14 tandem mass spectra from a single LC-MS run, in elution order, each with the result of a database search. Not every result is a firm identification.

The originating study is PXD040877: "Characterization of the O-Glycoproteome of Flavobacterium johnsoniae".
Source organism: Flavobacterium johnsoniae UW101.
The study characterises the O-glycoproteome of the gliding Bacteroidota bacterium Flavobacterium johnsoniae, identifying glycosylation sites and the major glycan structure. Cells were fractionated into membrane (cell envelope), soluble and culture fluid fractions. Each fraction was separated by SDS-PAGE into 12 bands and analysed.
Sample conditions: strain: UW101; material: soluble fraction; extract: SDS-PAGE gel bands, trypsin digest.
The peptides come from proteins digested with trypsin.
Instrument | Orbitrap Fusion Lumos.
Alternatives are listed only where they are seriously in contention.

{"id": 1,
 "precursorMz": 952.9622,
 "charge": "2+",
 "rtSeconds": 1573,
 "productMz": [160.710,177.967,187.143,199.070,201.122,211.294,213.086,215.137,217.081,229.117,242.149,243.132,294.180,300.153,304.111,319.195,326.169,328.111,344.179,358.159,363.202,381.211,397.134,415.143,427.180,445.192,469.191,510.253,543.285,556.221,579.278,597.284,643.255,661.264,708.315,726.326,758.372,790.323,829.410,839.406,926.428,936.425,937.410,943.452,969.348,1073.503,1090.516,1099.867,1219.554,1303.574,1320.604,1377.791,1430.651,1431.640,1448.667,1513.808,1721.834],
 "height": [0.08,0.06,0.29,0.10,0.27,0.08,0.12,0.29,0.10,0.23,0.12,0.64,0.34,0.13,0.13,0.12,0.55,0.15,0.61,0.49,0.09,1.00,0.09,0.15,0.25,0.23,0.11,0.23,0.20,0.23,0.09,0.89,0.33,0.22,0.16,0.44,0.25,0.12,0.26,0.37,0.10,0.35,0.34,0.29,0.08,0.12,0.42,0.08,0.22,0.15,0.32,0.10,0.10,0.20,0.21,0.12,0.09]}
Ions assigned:
- a2, 215.137
- b2, 243.132
- b3-H2O, 326.169
- b3, 344.179
- y5, 543.285
- y7, 758.372
- y8, 829.410
- y9-NH3, 926.428
- y9, 943.452
- y10, 1090.516
- y11, 1219.554
- y12-NH3, 1303.574
- y12, 1320.604
- y13-H2O, 1430.651
- y13-NH3, 1431.640
- y13, 1448.667
Possible sequences: {"LETIQTEFNASQND(-h2o)GKK": 0.55}

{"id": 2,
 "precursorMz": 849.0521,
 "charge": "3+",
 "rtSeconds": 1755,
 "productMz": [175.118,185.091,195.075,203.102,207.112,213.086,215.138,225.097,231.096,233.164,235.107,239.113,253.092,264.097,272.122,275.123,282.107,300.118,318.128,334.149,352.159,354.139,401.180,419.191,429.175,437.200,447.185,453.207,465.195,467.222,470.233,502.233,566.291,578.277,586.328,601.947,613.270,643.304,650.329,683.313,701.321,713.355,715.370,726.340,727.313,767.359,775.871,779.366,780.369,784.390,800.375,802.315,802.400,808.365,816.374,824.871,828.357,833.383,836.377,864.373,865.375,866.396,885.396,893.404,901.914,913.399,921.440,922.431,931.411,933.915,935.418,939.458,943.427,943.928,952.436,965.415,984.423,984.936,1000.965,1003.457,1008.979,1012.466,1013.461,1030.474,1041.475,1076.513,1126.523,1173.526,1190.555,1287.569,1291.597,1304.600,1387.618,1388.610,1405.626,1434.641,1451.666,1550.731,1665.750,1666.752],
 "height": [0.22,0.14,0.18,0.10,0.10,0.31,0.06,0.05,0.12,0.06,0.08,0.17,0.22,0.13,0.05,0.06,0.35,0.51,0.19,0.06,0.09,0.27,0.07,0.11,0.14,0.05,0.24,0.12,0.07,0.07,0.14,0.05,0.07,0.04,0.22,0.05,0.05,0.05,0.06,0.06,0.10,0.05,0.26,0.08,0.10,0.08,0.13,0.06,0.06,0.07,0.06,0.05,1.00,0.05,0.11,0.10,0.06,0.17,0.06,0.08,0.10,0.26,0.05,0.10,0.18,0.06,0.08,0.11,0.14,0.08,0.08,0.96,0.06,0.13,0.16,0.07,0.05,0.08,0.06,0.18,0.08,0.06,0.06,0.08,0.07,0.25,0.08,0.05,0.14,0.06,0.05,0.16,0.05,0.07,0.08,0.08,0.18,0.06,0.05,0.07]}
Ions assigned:
- y1, 175.118
- a2, 203.102
- b2-H2O, 213.086
- b2, 231.096
- b3-H2O, 300.118
- b3, 318.128
- int HDV, 352.159
- int THD, 354.139
- a4, 437.200
- b4-H2O, 447.185
- int THDV, 453.207
- b4, 465.195
- int LTHD, 467.222
- y8-CH4SO++, 470.233
- y8++, 502.233
- b5, 578.277
- y5-CH4SO, 586.328
- y5, 650.329
- y6-CH4SO, 715.370
- y6, 779.366
- y7-CH4SO, 802.400
- b7, 816.374
- y14-CH4SO++, 833.383
- y14++, 865.375
- y7, 866.396
- y15-CH4SO++, 901.914
- b8-H2O, 913.399
- b8, 931.411
- y15++, 933.915
- y8-CH4SO, 939.458
- y16-CH4SO++, 952.436
- y16++, 984.423
- y8, 1003.457
- b9-H2O, 1012.466
- b9-H2O isotope, 1013.461
- b9, 1030.474
- y9-CH4SO, 1076.513
- y10-CH4SO, 1190.555
- b11, 1291.597
- y11-CH4SO, 1304.600
- b12-H2O, 1387.618
- b12-NH3, 1388.610
- b12, 1405.626
- y12-CH4SO, 1451.666
- y13-CH4SO, 1550.731
Possible sequences: {"(ac)-TSSFLTHDVFNNHHSESQLM(ox)R": 0.90}
Formula: C108H161N33O37S
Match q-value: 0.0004

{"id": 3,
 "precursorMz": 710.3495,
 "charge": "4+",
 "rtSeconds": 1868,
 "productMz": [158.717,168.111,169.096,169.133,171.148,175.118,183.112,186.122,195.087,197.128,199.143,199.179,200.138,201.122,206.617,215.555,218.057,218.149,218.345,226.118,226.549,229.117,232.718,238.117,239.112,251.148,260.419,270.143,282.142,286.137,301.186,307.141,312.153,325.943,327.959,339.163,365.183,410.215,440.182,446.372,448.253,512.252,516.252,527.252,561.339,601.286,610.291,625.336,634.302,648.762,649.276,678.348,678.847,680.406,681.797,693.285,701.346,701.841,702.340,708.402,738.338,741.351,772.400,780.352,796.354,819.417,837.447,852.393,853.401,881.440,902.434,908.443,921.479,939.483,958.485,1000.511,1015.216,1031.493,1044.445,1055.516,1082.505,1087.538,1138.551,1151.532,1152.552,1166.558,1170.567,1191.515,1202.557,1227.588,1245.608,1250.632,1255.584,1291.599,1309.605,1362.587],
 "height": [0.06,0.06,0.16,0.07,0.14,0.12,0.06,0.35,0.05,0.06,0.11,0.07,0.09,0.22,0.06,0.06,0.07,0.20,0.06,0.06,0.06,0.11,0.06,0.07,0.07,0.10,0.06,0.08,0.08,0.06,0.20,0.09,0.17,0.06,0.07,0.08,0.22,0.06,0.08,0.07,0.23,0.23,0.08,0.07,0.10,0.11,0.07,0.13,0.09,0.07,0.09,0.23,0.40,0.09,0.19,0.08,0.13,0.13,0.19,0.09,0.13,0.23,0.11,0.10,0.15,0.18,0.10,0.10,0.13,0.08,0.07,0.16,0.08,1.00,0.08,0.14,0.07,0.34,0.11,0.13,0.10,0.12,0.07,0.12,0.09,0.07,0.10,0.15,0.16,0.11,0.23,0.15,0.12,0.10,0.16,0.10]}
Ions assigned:
- a2, 171.148
- b2, 199.143
- y8+++, 312.153
- y7++, 410.215
- y9++, 516.252
- y5, 634.302
- b6, 680.406
- y12++, 681.797
- y13++, 738.338
- y7, 819.417
- y15++, 852.393
- b9-H2O, 921.479
- b9, 939.483
- y9, 1031.493
- y11, 1202.557
- b12, 1250.632
- y12, 1362.587
Possible sequences: {"VVIRPDSGDPVDIIC(cam)GNPN(deam)GKTEQEK": 0.90}
Formula: C119H196N34O44S
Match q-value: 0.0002

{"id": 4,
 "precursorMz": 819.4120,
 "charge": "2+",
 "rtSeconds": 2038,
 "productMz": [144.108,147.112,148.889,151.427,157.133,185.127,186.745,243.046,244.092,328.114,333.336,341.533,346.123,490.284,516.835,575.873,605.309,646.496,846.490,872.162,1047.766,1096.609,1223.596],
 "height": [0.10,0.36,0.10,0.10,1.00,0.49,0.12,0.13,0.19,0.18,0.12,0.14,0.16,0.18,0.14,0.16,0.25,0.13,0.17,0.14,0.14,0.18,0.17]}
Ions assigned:
- y1, 147.112
- a2, 157.133
- b2, 185.127
- int ETD-H2O, 328.114
- int ETD, 346.123
- y4, 490.284
- y5, 605.309
- y7, 846.490
- y10, 1223.596
Possible sequences: {"AIETDFDKIN(deam)ETLK": 0.90}
Formula: C72H116N16O27
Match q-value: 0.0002

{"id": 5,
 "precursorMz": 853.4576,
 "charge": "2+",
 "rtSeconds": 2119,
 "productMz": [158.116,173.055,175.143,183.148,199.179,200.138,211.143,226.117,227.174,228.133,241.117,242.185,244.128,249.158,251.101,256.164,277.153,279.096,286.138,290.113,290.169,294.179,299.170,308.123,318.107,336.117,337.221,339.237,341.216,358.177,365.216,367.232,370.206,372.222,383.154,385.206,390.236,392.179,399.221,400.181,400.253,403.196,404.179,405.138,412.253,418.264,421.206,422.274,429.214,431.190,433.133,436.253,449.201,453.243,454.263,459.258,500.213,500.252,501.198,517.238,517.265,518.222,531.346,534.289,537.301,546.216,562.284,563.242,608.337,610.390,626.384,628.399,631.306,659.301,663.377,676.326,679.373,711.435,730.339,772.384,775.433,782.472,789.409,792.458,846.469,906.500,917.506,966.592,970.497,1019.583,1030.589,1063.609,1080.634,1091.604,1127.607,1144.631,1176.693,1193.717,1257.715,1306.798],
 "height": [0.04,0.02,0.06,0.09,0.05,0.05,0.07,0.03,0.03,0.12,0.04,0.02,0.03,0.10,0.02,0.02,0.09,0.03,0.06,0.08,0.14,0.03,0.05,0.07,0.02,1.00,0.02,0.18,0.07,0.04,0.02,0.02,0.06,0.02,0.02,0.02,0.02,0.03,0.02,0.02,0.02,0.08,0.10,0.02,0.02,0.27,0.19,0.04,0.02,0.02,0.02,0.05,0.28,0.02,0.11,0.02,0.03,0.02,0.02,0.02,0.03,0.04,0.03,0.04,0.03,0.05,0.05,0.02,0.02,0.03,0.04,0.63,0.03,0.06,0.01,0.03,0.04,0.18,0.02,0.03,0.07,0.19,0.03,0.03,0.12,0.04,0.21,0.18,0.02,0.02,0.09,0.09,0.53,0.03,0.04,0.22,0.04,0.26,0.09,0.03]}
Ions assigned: no assignments
Possible sequences: unidentified

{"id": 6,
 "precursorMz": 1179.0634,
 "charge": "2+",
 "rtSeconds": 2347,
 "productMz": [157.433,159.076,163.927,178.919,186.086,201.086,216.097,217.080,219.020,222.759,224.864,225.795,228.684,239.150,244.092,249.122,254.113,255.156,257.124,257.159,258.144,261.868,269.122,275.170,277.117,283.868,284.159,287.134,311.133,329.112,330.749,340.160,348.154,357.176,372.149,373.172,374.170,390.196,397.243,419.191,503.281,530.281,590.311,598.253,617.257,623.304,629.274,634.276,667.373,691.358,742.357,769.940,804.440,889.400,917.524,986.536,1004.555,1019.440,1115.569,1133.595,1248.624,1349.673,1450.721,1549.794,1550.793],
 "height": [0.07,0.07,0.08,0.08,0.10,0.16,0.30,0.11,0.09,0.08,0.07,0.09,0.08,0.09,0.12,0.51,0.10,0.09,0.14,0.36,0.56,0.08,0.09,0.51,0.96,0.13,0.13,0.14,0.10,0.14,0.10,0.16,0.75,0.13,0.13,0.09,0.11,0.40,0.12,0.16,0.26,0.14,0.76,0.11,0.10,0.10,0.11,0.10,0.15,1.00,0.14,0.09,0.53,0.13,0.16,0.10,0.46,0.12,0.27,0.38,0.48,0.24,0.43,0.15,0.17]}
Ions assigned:
- int AN, 186.086
- int EA, 201.086
- int NT, 216.097
- int TN(deam), 217.080
- int DQ, 244.092
- a2, 249.122
- int AAN, 257.124
- y2-H2O, 257.159
- y2-NH3, 258.144
- int ANT-H2O, 269.122
- y2, 275.170
- b2, 277.117
- int ANT, 287.134
- b3, 348.154
- int LDQ, 357.176
- y3-NH3, 373.172
- y3, 390.196
- b4, 419.191
- y4, 503.281
- y5, 590.311
- b6-NH3, 617.257
- b6, 634.276
- y6, 691.358
- y7, 804.440
- b9-H2O, 889.400
- y8, 917.524
- y9, 1004.555
- y10, 1133.595
- y11, 1248.624
- y12, 1349.673
- y13, 1450.721
- y14, 1549.794
- y14 isotope, 1550.793
Possible sequences: {"FEAANTSSVTTN(deam)ESLLTSLDQK": 0.99}
Formula: C99H161N25O41
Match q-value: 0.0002

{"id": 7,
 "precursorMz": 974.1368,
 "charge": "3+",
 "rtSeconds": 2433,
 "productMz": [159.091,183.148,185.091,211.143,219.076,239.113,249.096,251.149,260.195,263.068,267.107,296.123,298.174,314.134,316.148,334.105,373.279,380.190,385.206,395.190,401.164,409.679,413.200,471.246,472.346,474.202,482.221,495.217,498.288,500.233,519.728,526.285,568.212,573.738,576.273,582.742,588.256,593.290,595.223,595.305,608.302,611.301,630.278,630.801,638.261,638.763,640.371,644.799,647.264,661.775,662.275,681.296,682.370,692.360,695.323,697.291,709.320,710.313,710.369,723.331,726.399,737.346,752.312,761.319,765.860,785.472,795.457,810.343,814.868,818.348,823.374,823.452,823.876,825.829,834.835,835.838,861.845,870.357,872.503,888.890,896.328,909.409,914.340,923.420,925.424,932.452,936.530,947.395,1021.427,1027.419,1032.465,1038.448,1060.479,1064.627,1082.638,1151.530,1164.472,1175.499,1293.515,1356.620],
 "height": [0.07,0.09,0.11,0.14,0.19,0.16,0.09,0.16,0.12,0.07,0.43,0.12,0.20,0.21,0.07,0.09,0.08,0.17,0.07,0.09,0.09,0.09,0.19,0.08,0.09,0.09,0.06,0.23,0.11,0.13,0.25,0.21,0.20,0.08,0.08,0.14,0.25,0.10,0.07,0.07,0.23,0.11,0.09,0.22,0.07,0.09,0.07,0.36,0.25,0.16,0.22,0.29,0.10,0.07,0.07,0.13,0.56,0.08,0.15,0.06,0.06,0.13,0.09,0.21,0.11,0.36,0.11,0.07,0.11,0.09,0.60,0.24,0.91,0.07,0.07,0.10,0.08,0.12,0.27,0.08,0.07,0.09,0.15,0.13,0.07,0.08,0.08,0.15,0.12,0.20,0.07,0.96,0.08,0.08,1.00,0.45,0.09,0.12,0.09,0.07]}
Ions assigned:
- W immonium, 159.091
- y2, 260.195
- int PSE-H2O, 296.123
- int PLS, 298.174
- int PSE, 314.134
- int SEV, 316.148
- int DM(ox)A, 334.105
- y3, 373.279
- int IHE, 380.190
- int LSPS, 385.206
- int SPSE, 401.164
- int PSEV, 413.200
- y4, 472.346
- int DIHE, 495.217
- int PSEVL, 526.285
- int HEWD, 568.212
- b9-H2O++, 573.738
- b9++, 582.742
- b5-H2O, 595.223
- int PLSPSE, 611.301
- b10-H2O++, 638.261
- b10-H2O++ isotope, 638.763
- b10++, 647.264
- b12-H2O++, 752.312
- b12++, 761.319
- y7, 785.472
- b13-H2O++, 825.829
- b13++, 834.835
- b14++, 870.357
- y8, 872.503
- b7-H2O, 896.328
- b7, 914.340
- b8, 1027.419
- y10-H2O, 1064.627
- y10, 1082.638
- b9, 1164.472
- b10, 1293.515
Possible sequences: {"GAW(diox)HEWDIHEIDM(ox)AVPLSPSEVLLK": 0.70, "GAWHEW(diox)DIHEIDM(ox)AVPLSPSEVLLK": 0.10}

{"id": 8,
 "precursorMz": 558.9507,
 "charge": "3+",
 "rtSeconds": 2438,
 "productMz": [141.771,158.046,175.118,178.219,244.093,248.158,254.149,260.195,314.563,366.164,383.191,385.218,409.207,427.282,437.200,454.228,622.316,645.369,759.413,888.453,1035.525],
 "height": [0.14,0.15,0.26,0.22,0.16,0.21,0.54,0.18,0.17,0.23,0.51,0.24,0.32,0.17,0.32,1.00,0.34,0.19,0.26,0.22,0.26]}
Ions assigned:
- int NE, 244.093
- y2, 248.158
- b2, 254.149
- b3-NH3, 366.164
- b3, 383.191
- y3, 385.218
- b4-NH3, 437.200
- b4, 454.228
- b6-H2O, 622.316
- y5, 645.369
- y6, 759.413
- y7, 888.453
- y8, 1035.525
Possible sequences: {"(+26)-LNEAVSFENFLHTK": 0.90}
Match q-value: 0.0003

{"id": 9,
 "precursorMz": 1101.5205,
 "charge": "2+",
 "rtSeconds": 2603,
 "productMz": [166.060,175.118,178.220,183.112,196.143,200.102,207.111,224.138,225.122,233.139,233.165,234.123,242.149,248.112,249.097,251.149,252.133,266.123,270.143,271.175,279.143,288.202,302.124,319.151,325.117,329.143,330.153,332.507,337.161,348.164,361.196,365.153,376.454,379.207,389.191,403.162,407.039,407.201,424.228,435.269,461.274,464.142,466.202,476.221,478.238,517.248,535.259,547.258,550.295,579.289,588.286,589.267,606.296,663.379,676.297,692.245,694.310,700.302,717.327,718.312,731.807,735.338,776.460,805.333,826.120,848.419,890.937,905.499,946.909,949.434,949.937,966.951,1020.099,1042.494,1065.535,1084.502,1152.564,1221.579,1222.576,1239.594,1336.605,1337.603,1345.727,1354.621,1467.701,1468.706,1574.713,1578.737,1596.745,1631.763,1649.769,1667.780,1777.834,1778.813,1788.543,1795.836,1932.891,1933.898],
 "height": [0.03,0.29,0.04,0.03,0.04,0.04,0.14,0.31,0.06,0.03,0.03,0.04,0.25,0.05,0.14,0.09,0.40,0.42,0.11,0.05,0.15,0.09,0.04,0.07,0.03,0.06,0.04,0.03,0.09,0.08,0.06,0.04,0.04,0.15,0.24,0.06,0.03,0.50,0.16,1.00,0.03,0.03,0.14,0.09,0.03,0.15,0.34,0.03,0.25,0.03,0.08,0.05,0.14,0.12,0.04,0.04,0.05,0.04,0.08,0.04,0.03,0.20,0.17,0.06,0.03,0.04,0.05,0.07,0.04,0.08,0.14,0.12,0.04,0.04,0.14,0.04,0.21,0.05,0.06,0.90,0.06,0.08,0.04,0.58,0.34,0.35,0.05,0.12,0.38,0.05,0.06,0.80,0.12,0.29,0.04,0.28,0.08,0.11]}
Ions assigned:
- y1, 175.118
- int QA, 200.102
- a2, 242.149
- int IH, 251.149
- b2-H2O, 252.133
- int HQ, 266.123
- b2, 270.143
- y2-NH3, 271.175
- y2, 288.202
- int QAE, 329.143
- int HQA, 337.161
- a3, 379.207
- b3-H2O, 389.191
- int C(cam)EL, 403.162
- b3, 407.201
- y3, 435.269
- int SSC(cam)E, 464.142
- int HQAE, 466.202
- b4-H2O, 517.248
- b4, 535.259
- y4, 550.295
- b5-H2O, 588.286
- b5-NH3, 589.267
- b5, 606.296
- y5, 663.379
- b6-H2O, 717.327
- b6-NH3, 718.312
- b6, 735.338
- y6, 776.460
- b7, 848.419
- y7, 905.499
- y16++, 966.951
- y8, 1065.535
- y9, 1152.564
- y10-H2O, 1221.579
- y10-NH3, 1222.576
- y10, 1239.594
- y11-H2O, 1336.605
- y11-NH3, 1337.603
- y11, 1354.621
- y12, 1467.701
- y12 isotope, 1468.706
- y13-H2O, 1578.737
- y13, 1596.745
- y14-H2O, 1649.769
- y14, 1667.780
- y15-H2O, 1777.834
- y15-NH3, 1778.813
- y15, 1795.836
- y16, 1932.891
- y16 isotope, 1933.898
Possible sequences: {"(ac)-NIHQAEIDSSC(cam)ELIDFLR": 0.90}
Formula: C94H148N26O33S
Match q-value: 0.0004

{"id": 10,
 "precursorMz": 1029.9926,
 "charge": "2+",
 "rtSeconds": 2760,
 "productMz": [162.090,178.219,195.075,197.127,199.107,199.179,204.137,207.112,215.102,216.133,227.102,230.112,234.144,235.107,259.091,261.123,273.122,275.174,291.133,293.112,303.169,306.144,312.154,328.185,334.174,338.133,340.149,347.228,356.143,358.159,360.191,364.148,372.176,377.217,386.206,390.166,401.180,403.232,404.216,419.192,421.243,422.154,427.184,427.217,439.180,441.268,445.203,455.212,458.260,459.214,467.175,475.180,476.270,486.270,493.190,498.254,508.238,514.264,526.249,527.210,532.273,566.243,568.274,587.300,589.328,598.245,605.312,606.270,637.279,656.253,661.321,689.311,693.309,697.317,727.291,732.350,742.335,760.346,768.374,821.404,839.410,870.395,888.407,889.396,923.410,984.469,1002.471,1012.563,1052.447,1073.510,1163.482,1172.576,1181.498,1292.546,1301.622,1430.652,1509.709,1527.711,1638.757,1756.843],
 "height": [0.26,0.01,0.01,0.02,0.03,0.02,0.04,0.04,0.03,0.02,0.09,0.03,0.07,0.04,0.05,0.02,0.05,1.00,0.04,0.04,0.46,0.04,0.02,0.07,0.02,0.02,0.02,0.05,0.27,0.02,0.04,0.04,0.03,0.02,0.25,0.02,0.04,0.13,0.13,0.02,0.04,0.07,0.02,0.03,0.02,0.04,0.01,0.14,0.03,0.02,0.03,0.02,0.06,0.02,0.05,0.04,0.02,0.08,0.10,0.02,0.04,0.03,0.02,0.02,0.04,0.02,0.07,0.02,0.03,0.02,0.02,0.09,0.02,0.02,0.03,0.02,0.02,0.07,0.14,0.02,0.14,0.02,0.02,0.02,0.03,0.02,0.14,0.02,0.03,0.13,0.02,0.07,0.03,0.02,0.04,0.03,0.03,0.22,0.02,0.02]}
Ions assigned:
- int PE-CO, 199.107
- int AY-CO, 207.112
- y2-H2O, 216.133
- int PE, 227.102
- int TQ, 230.112
- y2, 234.144
- int AY, 235.107
- int EE, 259.091
- a2, 275.174
- int YE, 293.112
- b2, 303.169
- int AYA, 306.144
- int VAY, 334.174
- int PEE-H2O, 338.133
- int EEV-H2O, 340.149
- y3, 347.228
- int PEE, 356.143
- int EEV, 358.159
- int AYE, 364.148
- int EEL, 372.176
- b3-H2O, 386.206
- b3, 404.216
- int YEE, 422.154
- int PEEV, 455.212
- y4-H2O, 458.260
- y4, 476.270
- int AYEE, 493.190
- b4-H2O, 514.264
- int PEEVA, 526.249
- int YAYE, 527.210
- b4, 532.273
- y5-H2O, 587.300
- y5, 605.312
- int PEEVAY, 689.311
- y6, 768.374
- y7-H2O, 821.404
- y7, 839.410
- y8-H2O, 984.469
- y8, 1002.471
- y9, 1073.510
- y10, 1172.576
- y11, 1301.622
- y12, 1430.652
- y13-H2O, 1509.709
- y13, 1527.711
- y14-NH3, 1638.757
Possible sequences: {"(+26)-LYTQPEEVAYAYEELSK": 0.85}
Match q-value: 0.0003

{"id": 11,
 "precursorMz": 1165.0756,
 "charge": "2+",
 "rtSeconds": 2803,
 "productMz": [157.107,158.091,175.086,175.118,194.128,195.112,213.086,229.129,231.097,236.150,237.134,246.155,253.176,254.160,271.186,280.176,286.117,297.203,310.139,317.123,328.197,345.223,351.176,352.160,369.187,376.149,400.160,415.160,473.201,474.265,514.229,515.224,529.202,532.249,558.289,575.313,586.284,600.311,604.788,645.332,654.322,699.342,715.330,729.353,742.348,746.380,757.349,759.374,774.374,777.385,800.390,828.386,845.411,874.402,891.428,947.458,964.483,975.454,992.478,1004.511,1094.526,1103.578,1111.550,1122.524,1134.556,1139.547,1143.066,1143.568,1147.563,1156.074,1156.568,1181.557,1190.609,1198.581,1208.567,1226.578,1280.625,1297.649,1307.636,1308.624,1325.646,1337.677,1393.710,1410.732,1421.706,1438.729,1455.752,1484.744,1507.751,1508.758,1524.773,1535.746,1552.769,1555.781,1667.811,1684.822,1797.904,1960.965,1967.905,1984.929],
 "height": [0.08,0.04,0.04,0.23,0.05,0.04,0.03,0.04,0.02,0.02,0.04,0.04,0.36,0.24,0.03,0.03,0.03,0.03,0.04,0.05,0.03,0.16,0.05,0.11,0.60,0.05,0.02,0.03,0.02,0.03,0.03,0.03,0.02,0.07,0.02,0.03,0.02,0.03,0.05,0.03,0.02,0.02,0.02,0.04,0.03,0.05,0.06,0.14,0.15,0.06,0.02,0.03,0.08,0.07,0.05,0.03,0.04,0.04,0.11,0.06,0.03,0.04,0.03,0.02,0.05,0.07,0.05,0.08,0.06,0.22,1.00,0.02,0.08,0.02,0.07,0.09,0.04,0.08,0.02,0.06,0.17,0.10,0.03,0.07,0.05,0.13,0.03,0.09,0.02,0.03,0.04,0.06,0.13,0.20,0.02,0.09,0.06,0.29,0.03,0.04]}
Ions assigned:
- y1-H2O, 157.107
- y1-NH3, 158.091
- y1, 175.118
- int PD, 213.086
- y2-NH3, 229.129
- int TE, 231.097
- b2-H2O, 236.150
- b2-NH3, 237.134
- y2, 246.155
- b2, 254.160
- int NW(ox), 317.123
- y3-NH3, 328.197
- y3, 345.223
- b3-H2O, 351.176
- b3-NH3, 352.160
- b3, 369.187
- int PDY, 376.149
- y4, 474.265
- b4-NH3, 515.224
- b4, 532.249
- y5-NH3, 558.289
- y5, 575.313
- b10-H2O++, 604.788
- b5, 645.332
- b11-H2O++, 654.322
- a6, 746.380
- b6-NH3, 757.349
- y6-H2O, 759.374
- b6, 774.374
- y6, 777.385
- b7-NH3, 828.386
- b7, 845.411
- y7-NH3, 874.402
- y7, 891.428
- a8, 964.483
- b8-NH3, 975.454
- b8, 992.478
- y8, 1004.511
- y9, 1103.578
- a9, 1111.550
- b9-NH3, 1122.524
- b9, 1139.547
- parent-H2O++, 1156.074
- parent-NH3++, 1156.568
- y10, 1190.609
- a10, 1198.581
- b10-H2O, 1208.567
- b10, 1226.578
- a11, 1297.649
- b11-H2O, 1307.636
- b11-NH3, 1308.624
- b11, 1325.646
- y11, 1337.677
- a12, 1410.732
- b12-NH3, 1421.706
- b12, 1438.729
- y12, 1484.744
- a13, 1524.773
- b13-NH3, 1535.746
- b13, 1552.769
- y13, 1555.781
- y14-NH3, 1667.811
- y14, 1684.822
- y15, 1797.904
- y16, 1960.965
- b16-NH3, 1967.905
- b16, 1984.929
Possible sequences: {"RPDYIEAFFSVINW(ox)TEVAR": 0.90}
Formula: C108H157N27O31
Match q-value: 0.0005

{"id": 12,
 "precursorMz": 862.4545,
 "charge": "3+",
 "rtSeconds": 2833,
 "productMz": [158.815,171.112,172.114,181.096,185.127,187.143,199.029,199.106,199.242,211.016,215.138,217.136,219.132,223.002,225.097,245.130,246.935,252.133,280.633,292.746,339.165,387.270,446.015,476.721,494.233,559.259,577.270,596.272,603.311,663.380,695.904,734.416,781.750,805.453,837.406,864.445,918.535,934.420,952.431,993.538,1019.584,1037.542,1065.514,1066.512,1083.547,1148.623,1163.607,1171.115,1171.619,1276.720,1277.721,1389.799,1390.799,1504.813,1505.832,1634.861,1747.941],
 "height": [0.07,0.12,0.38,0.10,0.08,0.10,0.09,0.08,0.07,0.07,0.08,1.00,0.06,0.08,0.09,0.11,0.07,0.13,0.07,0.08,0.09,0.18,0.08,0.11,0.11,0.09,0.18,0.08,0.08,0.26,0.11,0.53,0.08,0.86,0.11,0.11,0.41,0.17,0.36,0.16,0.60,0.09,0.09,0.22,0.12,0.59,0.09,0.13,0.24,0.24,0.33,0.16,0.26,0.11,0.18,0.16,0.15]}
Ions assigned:
- int PT-CO, 171.112
- int PT-H2O, 181.096
- int LA, 185.127
- int TL-CO, 187.143
- int PT, 199.106
- int TL, 215.138
- a2, 217.136
- int SH, 225.097
- b2, 245.130
- y3, 387.270
- int PTASH, 494.233
- y5, 663.380
- y6, 734.416
- y7, 805.453
- y8, 918.535
- y9, 1019.584
- y10, 1148.623
- y21++, 1171.115
- y21++ isotope, 1171.619
- y11, 1276.720
- y11 isotope, 1277.721
- y12, 1389.799
- y12 isotope, 1390.799
Possible sequences: {"MIPTASHTLEDIKETLAAFEAIR(me2)": 0.85}
Formula: C115H189N29O36S
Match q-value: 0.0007

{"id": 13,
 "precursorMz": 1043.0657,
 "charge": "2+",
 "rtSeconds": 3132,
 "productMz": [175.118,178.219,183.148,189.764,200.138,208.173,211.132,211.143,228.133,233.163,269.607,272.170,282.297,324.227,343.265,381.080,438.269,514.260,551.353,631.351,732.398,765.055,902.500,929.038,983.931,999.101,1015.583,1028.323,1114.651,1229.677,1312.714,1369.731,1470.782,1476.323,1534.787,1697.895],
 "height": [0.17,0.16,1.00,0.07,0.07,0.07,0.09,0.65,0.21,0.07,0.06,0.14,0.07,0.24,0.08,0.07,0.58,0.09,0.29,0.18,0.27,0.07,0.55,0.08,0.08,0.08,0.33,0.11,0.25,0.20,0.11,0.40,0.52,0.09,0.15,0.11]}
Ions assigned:
- y1, 175.118
- a2, 183.148
- int IN-CO, 200.138
- b2, 211.143
- int IN, 228.133
- b3, 324.227
- b4, 438.269
- b5, 551.353
- y5, 631.351
- y6, 732.398
- y8, 902.500
- y9, 1015.583
- y10, 1114.651
- y11, 1229.677
- y12-CH4SO, 1312.714
- y13-CH4SO, 1369.731
- y14-CH4SO, 1470.782
- y14, 1534.787
Possible sequences: {"(+26)-AIINITGM(ox)DVLGLTNQLTR": 0.90}
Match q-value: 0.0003

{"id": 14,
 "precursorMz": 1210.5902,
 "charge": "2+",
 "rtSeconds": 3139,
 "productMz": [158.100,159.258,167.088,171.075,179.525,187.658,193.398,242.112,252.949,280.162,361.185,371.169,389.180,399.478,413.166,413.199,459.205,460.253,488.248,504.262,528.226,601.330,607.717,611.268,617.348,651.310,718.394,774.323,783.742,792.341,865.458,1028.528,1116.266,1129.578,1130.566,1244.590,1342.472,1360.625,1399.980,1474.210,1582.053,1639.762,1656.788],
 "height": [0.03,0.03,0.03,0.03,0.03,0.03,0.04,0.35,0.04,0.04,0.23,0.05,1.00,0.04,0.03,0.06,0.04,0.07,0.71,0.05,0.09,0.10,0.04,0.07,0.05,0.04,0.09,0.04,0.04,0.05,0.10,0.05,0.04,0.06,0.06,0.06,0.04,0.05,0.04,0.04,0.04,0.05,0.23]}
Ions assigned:
- b2, 171.075
- b3, 242.112
- a4, 361.185
- b4-H2O, 371.169
- b4, 389.180
- int PTVD, 413.199
- int TLDE, 459.205
- a5, 460.253
- b5, 488.248
- y4, 504.262
- int PTVDD, 528.226
- b6, 601.330
- y5, 617.348
- y6, 718.394
- y7, 865.458
- y8, 1028.528
- y9, 1129.578
- y10, 1244.590
- y14-NH3, 1639.762
- y14, 1656.788
Possible sequences: {"(ac)-AGAFVLYPTVDDTYFTLDELK": 0.90}
Formula: C114H166N22O36
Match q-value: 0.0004